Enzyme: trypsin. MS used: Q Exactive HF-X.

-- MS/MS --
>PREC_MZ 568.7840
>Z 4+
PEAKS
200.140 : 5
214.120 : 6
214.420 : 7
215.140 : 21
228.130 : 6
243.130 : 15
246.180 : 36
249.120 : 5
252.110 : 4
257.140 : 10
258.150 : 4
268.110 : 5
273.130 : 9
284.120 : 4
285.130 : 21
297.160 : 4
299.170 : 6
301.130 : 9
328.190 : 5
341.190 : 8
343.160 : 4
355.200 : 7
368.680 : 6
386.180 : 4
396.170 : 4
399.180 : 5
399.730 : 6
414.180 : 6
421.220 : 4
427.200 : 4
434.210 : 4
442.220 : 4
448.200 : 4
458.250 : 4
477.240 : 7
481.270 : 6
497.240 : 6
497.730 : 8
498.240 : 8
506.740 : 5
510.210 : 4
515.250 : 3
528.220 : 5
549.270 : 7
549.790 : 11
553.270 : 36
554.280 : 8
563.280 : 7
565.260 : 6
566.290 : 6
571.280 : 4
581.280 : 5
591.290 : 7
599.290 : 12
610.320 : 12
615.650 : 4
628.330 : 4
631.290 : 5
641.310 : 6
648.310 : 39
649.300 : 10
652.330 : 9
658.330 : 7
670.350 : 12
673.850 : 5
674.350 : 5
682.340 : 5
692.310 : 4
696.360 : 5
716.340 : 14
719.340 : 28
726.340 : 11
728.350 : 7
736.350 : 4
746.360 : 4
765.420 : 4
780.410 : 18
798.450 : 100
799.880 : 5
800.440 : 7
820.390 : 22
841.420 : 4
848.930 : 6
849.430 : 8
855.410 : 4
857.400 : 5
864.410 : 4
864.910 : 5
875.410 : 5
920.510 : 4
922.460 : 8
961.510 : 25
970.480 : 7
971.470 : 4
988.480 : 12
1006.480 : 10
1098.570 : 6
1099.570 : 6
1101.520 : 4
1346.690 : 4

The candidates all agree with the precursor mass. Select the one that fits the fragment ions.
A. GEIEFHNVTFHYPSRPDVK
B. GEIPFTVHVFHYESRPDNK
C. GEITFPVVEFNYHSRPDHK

A, namely GEIEFHNVTFHYPSRPDVK. Matched b and y ions per candidate: 14 for A, 3 for B and 2 for C.

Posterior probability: 99%
Marked peaks: y2 246.180; y7 798.450; y7++ 399.730; y8 961.510; y9 1098.570; y9++ 549.790; y11 1346.690; y11++ 673.850; y13++ 780.410; y14++ 848.930; y14+++ 566.290; y15++ 922.460; y16+++ 658.330; b7++ 414.180; y5-NH3++ 299.170; internal-TFH 386.180; internal-FHN 399.180; internal-FHY 448.200; internal-EFHN 528.220; internal-PSRPD 553.270; y11++ isotope 674.350; y14++ isotope 849.430; y9 isotope 1099.570